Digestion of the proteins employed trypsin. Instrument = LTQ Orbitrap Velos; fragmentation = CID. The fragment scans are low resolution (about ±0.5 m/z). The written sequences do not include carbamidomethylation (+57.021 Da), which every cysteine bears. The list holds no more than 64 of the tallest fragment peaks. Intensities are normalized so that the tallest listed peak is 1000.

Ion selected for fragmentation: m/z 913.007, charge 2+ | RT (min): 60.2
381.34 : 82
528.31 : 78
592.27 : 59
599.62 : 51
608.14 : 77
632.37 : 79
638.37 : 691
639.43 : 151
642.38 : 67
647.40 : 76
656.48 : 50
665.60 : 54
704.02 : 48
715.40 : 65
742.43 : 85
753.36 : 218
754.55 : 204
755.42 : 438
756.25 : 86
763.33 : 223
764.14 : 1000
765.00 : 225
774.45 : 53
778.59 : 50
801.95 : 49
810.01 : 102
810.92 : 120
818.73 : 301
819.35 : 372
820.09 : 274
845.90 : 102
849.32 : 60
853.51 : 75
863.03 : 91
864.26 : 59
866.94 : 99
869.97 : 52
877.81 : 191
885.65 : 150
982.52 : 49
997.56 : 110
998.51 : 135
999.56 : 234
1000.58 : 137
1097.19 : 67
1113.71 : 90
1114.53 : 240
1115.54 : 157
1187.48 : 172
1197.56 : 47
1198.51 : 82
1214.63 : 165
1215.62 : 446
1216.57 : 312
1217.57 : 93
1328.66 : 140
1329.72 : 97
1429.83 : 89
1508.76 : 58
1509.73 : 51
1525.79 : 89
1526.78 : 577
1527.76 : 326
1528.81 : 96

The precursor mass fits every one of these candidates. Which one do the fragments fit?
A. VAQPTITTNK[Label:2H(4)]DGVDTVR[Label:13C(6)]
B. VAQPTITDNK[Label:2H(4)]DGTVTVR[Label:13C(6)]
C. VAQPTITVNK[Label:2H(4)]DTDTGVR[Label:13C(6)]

Chosen: B (VAQPTITDNK[Label:2H(4)]DGTVTVR[Label:13C(6)]). The b and y ion matches total 12 for A, 15 for B and 10 for C.

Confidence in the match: 0.99
Ions assigned:
381.34 → y3
592.27 → b6-H2O
638.37 → y6
639.43 → y6 iso1
715.40 → y13^2+
753.36 → y7
764.14 → y14^2+
885.65 → y8
982.52 → y9-NH3
999.56 → y9
1000.58 → y9 iso1
1114.53 → y10
1115.54 → y10 iso1
1187.48 → b11
1197.56 → y11-H2O
1198.51 → y11-NH3
1215.62 → y11
1216.57 → y11 iso1
1328.66 → y12
1329.72 → y12 iso1
1429.83 → y13
1508.76 → y14-H2O
1526.78 → y14
1527.76 → y14 iso1